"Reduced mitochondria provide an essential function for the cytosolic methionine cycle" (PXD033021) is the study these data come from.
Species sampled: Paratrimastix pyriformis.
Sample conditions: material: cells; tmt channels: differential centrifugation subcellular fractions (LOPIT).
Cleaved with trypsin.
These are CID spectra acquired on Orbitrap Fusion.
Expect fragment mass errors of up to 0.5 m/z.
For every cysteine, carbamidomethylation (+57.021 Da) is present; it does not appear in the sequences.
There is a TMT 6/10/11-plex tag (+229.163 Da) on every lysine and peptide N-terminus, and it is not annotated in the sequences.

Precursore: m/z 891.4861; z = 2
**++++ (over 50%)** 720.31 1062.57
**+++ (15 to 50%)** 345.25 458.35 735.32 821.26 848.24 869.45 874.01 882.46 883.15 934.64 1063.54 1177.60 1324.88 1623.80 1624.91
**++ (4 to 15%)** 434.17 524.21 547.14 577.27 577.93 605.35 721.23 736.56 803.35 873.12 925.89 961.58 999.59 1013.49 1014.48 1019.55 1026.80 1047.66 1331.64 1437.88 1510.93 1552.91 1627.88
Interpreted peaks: 547.14: y4, 735.32: y6 +ST, 848.24: y7 +I, 961.58: y8 +I, 1062.57: y9 +T, 1177.60: y10 +D, 1324.88: y11 +F, 1437.88: y12 +L, 345.25: b1 +D, 458.35: b2 +L, 605.35: b3 +F, 720.31: b4 +D, 821.26: b5 +T, 934.64: b6 +I, 1047.66: b7 +I, 1510.93: b11, 803.35: b5-H2O, 577.27: a3, 1019.55: a7, 882.46: prec-H2O++, 721.23: b4 isotope, 1063.54: y9 isotope
Matches: {"DLFDTIISTFQPR": "99%"}
Modified residues: only the fixed ones
Elemental formula: C79[13C]4H129N18[15N]O24
Precursor mass error: +0.8 ppm
Bonds covered: 9 of 12
From protein: S1/P1 Nuclease (PAPYR_6817, A0ABQ8UEG6)
Residues: 41-53
Species: Paratrimastix pyriformis
Observed mass: 1780.958 Da